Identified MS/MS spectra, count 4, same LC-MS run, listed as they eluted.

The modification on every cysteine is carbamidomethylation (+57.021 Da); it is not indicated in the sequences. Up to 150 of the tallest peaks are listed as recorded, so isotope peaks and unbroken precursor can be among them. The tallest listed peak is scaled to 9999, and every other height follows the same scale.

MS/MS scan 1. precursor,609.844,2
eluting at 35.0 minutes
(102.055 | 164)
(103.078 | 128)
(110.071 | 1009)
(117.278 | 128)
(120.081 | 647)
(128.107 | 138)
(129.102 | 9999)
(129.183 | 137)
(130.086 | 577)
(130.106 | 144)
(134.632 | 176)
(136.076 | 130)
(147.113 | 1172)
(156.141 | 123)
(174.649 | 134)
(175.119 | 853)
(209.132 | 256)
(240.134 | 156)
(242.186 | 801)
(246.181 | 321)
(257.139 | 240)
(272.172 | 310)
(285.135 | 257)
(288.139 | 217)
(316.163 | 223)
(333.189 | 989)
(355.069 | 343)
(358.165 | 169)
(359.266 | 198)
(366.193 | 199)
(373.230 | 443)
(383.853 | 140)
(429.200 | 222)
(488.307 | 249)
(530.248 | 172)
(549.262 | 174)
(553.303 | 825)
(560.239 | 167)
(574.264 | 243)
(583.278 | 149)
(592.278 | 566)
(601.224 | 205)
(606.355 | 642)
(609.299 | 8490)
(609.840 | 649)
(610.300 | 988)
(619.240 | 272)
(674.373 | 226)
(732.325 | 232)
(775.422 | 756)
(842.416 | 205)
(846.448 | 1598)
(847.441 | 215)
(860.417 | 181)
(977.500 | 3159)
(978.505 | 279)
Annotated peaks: y(1) = 147.11, y(2) = 246.18, y(3) = 359.27, y(4) = 488.31, y(6) = 674.37, y(7) = 775.42, y(8) = 846.45, y(9) = 977.50, y(10)++ = 553.30, b(2) = 242.19, b(3) = 373.23, b(7)++ = 366.19, b(8) = 860.42, y(1)-H2O = 129.10, y(1)-NH3 = 130.09, b(8)-H2O = 842.42, precursor++ = 609.84, internal ADEI = 429.20, E immonium = 102.06, y(1)-H2O isotope = 130.11, y(9) isotope = 978.51
Best candidate: IKMATADEIVK
ID confidence: high, 99%
Lower-ranked matches: nothing close
Bonds covered: 9 of 10
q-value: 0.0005
Taxon: Homo sapiens

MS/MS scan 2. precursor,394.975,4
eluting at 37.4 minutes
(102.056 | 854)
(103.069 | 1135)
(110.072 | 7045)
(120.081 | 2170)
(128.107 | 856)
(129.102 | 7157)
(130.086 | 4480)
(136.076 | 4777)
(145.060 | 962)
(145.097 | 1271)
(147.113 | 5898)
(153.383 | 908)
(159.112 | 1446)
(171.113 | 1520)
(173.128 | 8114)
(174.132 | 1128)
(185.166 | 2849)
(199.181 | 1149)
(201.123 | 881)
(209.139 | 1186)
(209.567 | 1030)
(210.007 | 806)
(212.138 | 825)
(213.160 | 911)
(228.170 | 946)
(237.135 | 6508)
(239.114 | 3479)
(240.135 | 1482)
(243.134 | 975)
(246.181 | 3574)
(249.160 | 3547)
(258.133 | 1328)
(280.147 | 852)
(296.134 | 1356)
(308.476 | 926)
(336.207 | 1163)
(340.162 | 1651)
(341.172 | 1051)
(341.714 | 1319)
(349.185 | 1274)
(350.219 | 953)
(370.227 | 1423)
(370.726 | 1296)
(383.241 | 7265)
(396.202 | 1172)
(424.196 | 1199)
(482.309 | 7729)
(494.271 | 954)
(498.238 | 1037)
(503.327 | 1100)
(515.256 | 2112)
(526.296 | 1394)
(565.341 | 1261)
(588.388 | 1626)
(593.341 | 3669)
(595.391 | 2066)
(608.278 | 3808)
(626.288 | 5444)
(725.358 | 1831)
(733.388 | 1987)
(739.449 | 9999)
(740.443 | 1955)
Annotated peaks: y(1) = 147.11, y(2) = 246.18, y(3) = 383.24, y(4) = 482.31, y(5) = 595.39, y(6)++ = 341.71, y(7) = 739.45, y(7)++ = 370.23, b(3) = 340.16, b(6) = 626.29, b(7) = 725.36, y(1)-H2O = 129.10, y(1)-NH3 = 130.09, y(2)-H2O = 228.17, b(6)-H2O = 608.28, precursor+++ = 526.30, internal GS = 145.06, internal LG = 171.11, internal SL-CO = 173.13, internal VL-CO = 185.17, internal SL = 201.12, internal VH-CO = 209.14, internal VL = 213.16, internal VH = 237.14, internal TH = 239.11, internal HTG = 296.13, internal LVH = 350.22, internal HTGQ = 424.20, H immonium = 110.07, internal SL-CO isotope = 174.13, y(7)++ isotope = 370.73
Best candidate: TTHTGQVLGSLVHVK
ID confidence: high, 99%
Lower-ranked matches: nothing close
Bonds covered: 10 of 14
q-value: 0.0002
Taxon: Homo sapiens

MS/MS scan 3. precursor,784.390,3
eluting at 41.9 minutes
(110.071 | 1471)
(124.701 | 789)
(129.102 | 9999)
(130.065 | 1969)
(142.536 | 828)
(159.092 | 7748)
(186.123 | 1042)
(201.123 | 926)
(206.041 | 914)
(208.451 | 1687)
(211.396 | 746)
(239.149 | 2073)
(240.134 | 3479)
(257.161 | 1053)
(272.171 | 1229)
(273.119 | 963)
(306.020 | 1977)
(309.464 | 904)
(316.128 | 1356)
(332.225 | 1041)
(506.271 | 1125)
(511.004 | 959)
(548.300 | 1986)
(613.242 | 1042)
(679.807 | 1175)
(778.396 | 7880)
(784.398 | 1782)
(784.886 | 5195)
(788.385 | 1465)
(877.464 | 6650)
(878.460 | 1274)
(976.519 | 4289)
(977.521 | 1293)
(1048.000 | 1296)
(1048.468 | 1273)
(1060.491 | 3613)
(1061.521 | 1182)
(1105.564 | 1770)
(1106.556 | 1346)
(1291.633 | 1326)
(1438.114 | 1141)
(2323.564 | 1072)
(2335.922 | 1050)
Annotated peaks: y(3) = 332.23, y(5) = 548.30, y(7) = 778.40, y(8) = 877.46, y(9) = 976.52, y(10) = 1105.56, y(11) = 1291.63, y(19)++ = 1048.00, b(2) = 257.16, b(7) = 788.39, b(10) = 1060.49, y(1)-H2O = 129.10, b(2)-H2O = 239.15, b(2)-NH3 = 240.13, b(12)-NH3++ = 679.81, internal GK = 186.12, internal VT = 201.12, internal SGQ = 273.12, internal WE = 316.13, W immonium = 159.09, y(8) isotope = 878.46, y(9) isotope = 977.52
Best candidate: KQPDFATSGQWEVVTESEGKK
ID confidence: fairly high, 90%
Lower-ranked matches: nothing close
Bonds covered: 9 of 20
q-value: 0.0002
Taxon: Homo sapiens

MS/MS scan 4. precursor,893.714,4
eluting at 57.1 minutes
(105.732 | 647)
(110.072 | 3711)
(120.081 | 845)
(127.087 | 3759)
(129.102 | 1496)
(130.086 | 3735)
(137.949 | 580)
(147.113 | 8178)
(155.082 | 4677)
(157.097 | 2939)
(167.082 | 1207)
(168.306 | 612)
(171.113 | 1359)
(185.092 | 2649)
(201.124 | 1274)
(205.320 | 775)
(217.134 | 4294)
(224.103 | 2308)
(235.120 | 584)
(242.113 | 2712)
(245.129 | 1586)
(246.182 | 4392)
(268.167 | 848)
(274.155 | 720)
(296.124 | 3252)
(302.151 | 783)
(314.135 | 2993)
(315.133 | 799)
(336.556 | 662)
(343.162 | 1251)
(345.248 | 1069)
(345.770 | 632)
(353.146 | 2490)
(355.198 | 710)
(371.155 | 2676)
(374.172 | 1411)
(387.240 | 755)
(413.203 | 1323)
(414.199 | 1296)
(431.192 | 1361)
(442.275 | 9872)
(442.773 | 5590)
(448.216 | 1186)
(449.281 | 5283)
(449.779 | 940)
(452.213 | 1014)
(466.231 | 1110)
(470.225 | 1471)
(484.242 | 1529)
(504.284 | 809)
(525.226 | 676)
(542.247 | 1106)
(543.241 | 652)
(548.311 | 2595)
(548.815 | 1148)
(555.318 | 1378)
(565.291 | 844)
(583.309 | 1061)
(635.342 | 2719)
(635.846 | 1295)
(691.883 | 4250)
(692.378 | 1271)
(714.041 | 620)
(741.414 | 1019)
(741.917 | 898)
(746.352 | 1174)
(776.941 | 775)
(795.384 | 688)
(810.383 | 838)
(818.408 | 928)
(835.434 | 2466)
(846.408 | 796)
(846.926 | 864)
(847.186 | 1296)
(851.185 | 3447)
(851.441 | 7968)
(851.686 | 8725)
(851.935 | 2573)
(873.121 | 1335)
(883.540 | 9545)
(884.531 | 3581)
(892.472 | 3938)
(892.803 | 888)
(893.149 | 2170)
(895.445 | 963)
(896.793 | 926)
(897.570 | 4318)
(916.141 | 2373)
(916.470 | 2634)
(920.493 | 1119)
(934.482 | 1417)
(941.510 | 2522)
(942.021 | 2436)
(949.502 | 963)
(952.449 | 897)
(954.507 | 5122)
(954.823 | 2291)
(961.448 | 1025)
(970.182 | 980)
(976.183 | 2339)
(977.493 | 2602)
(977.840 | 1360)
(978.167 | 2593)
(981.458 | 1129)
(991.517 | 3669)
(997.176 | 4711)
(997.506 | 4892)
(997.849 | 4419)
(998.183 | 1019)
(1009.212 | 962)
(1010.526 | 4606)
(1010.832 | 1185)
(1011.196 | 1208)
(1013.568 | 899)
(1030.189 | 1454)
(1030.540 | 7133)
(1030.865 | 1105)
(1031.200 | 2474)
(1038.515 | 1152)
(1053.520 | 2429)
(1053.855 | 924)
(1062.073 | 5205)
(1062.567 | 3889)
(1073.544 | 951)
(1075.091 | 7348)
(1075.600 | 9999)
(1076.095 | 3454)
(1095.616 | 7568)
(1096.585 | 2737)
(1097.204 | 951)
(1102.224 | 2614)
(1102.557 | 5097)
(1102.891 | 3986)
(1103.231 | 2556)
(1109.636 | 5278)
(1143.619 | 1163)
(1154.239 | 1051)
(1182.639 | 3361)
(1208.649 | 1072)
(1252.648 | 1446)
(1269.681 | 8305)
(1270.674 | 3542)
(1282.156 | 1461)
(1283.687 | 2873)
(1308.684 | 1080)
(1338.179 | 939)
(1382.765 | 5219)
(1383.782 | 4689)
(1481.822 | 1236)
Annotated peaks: y(1) = 147.11, y(2) = 246.18, y(3) = 345.25, y(8) = 883.54, y(8)++ = 442.28, y(10) = 1095.62, y(10)++ = 548.31, y(11) = 1182.64, y(12) = 1269.68, y(12)++ = 635.34, y(13) = 1382.77, y(13)++ = 691.88, y(14) = 1481.82, y(14)++ = 741.41, y(15)++ = 776.94, y(18)++ = 941.51, y(21)++ = 1075.09, y(22)++ = 1143.62, y(25)++ = 1338.18, y(26)+++ = 916.14, y(28)+++ = 997.18, y(29)+++ = 1030.19, y(31)+++ = 1102.22, y(32)++++ = 851.19, b(2) = 171.11, b(3) = 268.17, b(4) = 355.20, b(5) = 484.24, b(6) = 583.31, b(10) = 1010.53, b(17)++ = 895.45, y(1)-H2O = 129.10, y(1)-NH3 = 130.09, y(12)-NH3 = 1252.65, b(5)-H2O = 466.23, b(6)-H2O = 565.29, internal GP-CO = 127.09, internal GP = 155.08, internal PS-CO = 157.10, internal PS-H2O = 167.08, internal PS = 185.09, internal IS = 201.12, internal GPS-H2O = 224.10, internal HP = 235.12, internal GPS = 242.11, internal PSE-H2O = 296.12, internal PSE = 314.14, internal VEN = 343.16, internal GPSE = 371.16, internal PSEV = 413.20, internal VENA = 414.20, internal PSEVE = 542.25, H immonium = 110.07, y(8)++ isotope = 442.77, y(10)++ isotope = 548.82, y(12)++ isotope = 635.85, y(14)++ isotope = 741.92, y(32)++++ isotope = 851.44, y(32)++++ 2nd isotope = 851.69, y(32)++++ 3rd isotope = 851.94, y(26)+++ isotope = 916.47, y(28)+++ isotope = 997.51, y(28)+++ 2nd isotope = 997.85, y(28)+++ 3rd isotope = 998.18, y(21)++ isotope = 1075.60, y(21)++ 2nd isotope = 1076.10, y(31)+++ isotope = 1102.56, y(31)+++ 2nd isotope = 1102.89, y(31)+++ 3rd isotope = 1103.23, y(12) isotope = 1270.67
Best candidate: IGPSEVENALM[Oxidation]EHPAVVETAVISSPDPVRGEVVK
ID confidence: high, 99%
Lower-ranked matches: nothing close
Bonds covered: 22 of 33
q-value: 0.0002
Taxon: Homo sapiens

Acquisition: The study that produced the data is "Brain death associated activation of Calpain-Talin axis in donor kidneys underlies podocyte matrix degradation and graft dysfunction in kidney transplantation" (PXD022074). The material is from Homo sapiens. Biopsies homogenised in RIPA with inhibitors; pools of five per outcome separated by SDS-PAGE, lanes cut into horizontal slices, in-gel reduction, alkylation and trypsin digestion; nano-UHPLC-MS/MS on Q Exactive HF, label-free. The sample: run type: fraction series; material: kidney cortex biopsy, pooled; fraction: gel slice 12. Protein cleavage by trypsin. The measurements were made on Q Exactive HF.